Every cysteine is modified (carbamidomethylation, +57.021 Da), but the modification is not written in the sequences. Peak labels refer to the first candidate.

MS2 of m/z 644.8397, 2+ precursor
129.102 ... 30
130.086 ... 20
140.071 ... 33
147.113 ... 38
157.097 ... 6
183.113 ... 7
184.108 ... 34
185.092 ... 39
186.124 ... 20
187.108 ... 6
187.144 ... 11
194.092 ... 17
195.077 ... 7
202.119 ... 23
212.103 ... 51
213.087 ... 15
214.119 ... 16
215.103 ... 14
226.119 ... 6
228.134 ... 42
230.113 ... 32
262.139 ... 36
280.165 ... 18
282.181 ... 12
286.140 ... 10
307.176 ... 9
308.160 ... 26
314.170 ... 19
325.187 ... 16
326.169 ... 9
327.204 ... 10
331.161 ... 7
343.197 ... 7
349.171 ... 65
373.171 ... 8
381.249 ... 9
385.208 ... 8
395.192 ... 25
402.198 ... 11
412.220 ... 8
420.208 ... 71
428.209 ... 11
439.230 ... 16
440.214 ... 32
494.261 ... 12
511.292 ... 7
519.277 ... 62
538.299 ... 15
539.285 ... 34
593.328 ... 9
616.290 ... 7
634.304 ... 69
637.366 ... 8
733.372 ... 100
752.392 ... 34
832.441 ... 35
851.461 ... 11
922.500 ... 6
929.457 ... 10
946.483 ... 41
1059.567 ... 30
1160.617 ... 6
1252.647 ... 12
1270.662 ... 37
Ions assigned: y1 (147.113), y2 (262.139), y3 (349.171), y4 (420.208), y5 (519.277), y6 (634.304), y7 (733.372), y8 (832.441), y9 (946.483), y10 (1059.567), y11 (1160.617), b2 (230.113), b3 (343.197), y1-H2O (129.102), y1-NH3 (130.086), y3-H2O (331.161), y4-H2O (402.198), y6-H2O (616.290), y9-NH3 (929.457), b2-H2O (212.103), b2-NH3 (213.087), b3-H2O (325.187), b3-NH3 (326.169), b4-H2O (439.230), b4-NH3 (440.214), b5-H2O (538.299), b5-NH3 (539.285), b6-H2O (637.366), b7-H2O (752.392), b8-H2O (851.461), b9-H2O (922.500), a2 (202.119), int NV-CO (186.124), int VD-CO (187.108), int NV (214.119), int VD (215.103), int LN (228.134), int DVA (286.140), int VVD (314.170), int LNV (327.204), int DVAS (373.171), int VDVA (385.208)
Potential peptides:
  QTLNVVDVASDK (firm)
Molecular formula: C54H93N15O21
Calculated mass: 1287.6670 Da
Backbone bonds with an ion: 11 of 11
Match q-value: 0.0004
Order taken from the database: none

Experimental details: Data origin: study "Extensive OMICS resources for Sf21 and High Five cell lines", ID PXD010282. The study's record names Spodoptera frugiperda and Trichoplusia ni. Experimental condition: strain: Sf21; material: cells; extract: tryptic peptides, high pH reversed-phase prefractionated; method: MaxQuant Andromeda peak list, HCD FTMS. Peptides were produced with trypsin as the protease. These are deconvoluted peaks, so an ion of higher charge, the precursor included, can appear at its 1+ m/z.